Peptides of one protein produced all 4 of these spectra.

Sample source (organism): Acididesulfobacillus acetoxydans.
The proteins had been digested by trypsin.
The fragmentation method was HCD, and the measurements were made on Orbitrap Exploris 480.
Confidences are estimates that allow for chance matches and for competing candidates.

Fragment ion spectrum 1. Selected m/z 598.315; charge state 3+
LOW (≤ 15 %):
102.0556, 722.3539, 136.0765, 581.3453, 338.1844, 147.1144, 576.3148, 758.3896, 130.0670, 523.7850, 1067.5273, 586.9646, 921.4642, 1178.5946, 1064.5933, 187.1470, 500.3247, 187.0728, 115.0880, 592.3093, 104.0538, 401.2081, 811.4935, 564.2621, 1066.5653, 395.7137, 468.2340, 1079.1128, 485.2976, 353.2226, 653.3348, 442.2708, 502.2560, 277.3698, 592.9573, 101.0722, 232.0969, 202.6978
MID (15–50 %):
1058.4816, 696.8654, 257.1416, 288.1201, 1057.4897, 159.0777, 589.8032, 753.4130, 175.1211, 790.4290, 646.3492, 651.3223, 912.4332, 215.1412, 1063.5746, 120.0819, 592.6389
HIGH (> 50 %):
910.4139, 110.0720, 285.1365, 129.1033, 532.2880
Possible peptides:
1. TGEITIDPNTHNPQKK (prob. 99%)
Assignments: 101.0722 (Imm-Q), 102.0556 (Imm-E), 110.0720 (Imm-H), 129.1033 (y1-H2O), 147.1144 (y1), 159.0777 (b2), 288.1201 (b3), 401.2081 (b4), 500.3247 (y4), 502.2560 (b5), 523.7850 (y9-NH3(2+)), 532.2880 (y9(2+)), 589.8032 (y10(2+)), 592.3093 (p-H2O(3+)), 592.6389 (p-NH3(3+)), 646.3492 (y11(2+)), 696.8654 (y12(2+)), 753.4130 (y13(2+)), 1063.5746 (y9), 1178.5946 (y10)

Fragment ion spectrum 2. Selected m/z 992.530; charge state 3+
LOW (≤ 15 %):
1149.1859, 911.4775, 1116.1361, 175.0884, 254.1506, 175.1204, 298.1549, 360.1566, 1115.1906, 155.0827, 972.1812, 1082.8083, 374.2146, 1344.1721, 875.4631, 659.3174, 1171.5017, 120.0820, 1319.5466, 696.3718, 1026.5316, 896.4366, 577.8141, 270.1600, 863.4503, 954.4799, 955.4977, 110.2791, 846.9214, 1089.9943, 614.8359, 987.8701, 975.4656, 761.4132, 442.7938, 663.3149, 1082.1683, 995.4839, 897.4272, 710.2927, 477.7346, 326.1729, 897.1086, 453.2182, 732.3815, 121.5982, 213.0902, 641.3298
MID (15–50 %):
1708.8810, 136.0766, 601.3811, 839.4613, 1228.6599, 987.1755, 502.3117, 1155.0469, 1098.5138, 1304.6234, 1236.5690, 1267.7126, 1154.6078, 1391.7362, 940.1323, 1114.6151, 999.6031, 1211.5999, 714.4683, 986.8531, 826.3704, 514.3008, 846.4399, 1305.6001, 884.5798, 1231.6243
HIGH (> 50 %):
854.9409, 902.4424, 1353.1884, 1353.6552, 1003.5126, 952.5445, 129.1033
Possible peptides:
1. IKGTNPDLIW(ox)LPGYYNDDGLIVKQAR (prob. 90%)
Assignments: 121.5982 (b2(2+)), 136.0766 (Imm-Y), 155.0827 (int PG), 175.1204 (y1), 213.0902 (int PD), 326.1729 (int PDL), 374.2146 (y3), 442.7938 (y8(2+)), 502.3117 (y4), 514.3008 (b5), 577.8141 (b10(2+)), 601.3811 (y5), 614.8359 (y11(2+)), 641.3298 (int PDLIW(ox)), 696.3718 (y12(2+)), 714.4683 (y6), 839.4613 (b8), 846.4399 (y15-NH3(2+)), 854.9409 (y15(2+)), 884.5798 (y8), 911.4775 (y16(2+)), 952.5445 (b9), 986.8531 (p-NH3(3+)), 999.6031 (y9), 1003.5126 (y17-H2O(2+)), 1114.6151 (y10), 1154.6078 (b10), 1228.6599 (y11), 1231.6243 (y21(2+)), 1267.7126 (b11), 1391.7362 (y12), 1708.8810 (y15)

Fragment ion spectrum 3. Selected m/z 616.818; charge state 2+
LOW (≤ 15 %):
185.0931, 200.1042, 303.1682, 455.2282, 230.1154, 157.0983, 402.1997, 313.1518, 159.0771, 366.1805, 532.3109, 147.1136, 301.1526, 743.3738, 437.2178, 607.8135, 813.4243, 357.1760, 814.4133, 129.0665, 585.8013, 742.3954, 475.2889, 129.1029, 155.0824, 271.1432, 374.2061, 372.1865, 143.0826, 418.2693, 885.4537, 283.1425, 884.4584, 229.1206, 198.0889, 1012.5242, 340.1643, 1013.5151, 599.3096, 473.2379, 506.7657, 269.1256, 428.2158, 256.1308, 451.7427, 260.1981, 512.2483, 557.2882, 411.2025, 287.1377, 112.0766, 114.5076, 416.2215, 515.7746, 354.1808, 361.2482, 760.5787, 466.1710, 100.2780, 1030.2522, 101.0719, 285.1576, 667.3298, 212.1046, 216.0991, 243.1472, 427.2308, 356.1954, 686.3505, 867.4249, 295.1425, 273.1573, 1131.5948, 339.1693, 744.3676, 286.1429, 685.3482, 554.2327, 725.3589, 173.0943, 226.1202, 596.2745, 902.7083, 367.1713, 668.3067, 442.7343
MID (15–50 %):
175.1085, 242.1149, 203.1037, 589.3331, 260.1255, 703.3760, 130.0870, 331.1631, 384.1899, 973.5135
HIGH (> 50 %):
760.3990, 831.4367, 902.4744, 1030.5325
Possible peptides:
1. TTGAAAGNGGGGTIK (prob. 99%)
Assignments: 101.0719 (int GA-CO), 129.0665 (int GA), 129.1029 (y1-H2O), 130.0870 (y1-NH3), 143.0826 (int AA), 147.1136 (y1), 159.0771 (int TG), 175.1085 (a2), 185.0931 (b2-H2O), 198.0889 (int GGT-H2O), 200.1042 (int GAA), 203.1037 (b2), 212.1046 (int TGA-H2O), 216.0991 (int GGT), 230.1154 (int TGA), 242.1149 (b3-H2O), 260.1255 (b3), 260.1981 (y2), 271.1432 (int GAAA), 301.1526 (int TGAA), 303.1682 (a4), 313.1518 (b4-H2O), 331.1631 (b4), 361.2482 (y3), 372.1865 (y9-NH3(2+)), 374.2061 (a5), 384.1899 (b5-H2O), 402.1997 (b5), 416.2215 (y10(2+)), 418.2693 (y4), 442.7343 (y11-H2O(2+)), 451.7427 (y11(2+)), 455.2282 (b6-H2O), 473.2379 (b6), 475.2889 (y5), 506.7657 (y13-H2O(2+)), 512.2483 (b7-H2O), 515.7746 (y13(2+)), 532.3109 (y6), 557.2882 (y14-H2O(2+)), 589.3331 (y7), 607.8135 (p-H2O(2+)), 686.3505 (y8-NH3), 703.3760 (y8), 742.3954 (y9-H2O), 743.3738 (y9-NH3), 760.3990 (y9), 813.4243 (y10-H2O), 814.4133 (y10-NH3), 831.4367 (y10), 884.4584 (y11-H2O), 885.4537 (y11-NH3), 902.4744 (y11), 973.5135 (y12), 1012.5242 (y13-H2O), 1013.5151 (y13-NH3), 1030.5325 (y13)

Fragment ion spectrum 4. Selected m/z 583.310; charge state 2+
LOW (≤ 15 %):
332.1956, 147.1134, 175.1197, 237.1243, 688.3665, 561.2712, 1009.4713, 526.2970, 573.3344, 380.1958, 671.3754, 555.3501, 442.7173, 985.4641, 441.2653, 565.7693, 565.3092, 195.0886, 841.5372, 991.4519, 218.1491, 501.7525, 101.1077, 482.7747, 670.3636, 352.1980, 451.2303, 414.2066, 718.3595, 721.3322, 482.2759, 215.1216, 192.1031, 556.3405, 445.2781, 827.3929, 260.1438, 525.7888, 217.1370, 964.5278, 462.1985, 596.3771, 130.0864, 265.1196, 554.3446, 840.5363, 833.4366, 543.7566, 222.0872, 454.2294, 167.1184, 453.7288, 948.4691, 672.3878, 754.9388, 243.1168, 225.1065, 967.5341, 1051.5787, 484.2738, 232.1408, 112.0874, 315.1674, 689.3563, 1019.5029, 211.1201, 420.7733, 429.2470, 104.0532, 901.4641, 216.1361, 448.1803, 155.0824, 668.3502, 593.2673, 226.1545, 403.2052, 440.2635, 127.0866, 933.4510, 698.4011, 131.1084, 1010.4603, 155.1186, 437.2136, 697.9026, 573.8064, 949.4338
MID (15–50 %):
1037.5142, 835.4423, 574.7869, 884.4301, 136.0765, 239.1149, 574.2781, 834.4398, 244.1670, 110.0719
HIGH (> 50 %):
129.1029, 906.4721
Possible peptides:
1. KMAFDQINAK (prob. 99%)
Assignments: 101.1077 (a1), 104.0532 (Imm-M), 129.1029 (y1-H2O), 130.0864 (y1-NH3), 147.1134 (y1), 218.1491 (y2), 243.1168 (b2-NH3), 260.1438 (b2), 315.1674 (y3-NH3), 332.1956 (y3), 445.2781 (y4), 453.7288 (y8(2+)), 454.2294 (y8(2+) 13C), 462.1985 (int AFDQ), 573.3344 (y5), 574.7869 (p-NH3(2+)), 593.2673 (b5), 670.3636 (y6-H2O), 688.3665 (y6), 721.3322 (b6), 835.4423 (y7), 906.4721 (y8), 948.4691 (b8), 1019.5029 (b9), 1037.5142 (y9)

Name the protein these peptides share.
Extracellular ligand-binding receptor (DEACI_0435, A0A8S0XAH4).

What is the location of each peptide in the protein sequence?
TTGAAAGNGGGGTIK (23-37), KMAFDQINAK (60-69), IKGTNPDLIWLPGYYNDDGLIVKQAR (228-253), TGEITIDPNTHNPQKK (355-370).

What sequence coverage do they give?
Coverage: 67 of 390 residues, 17%.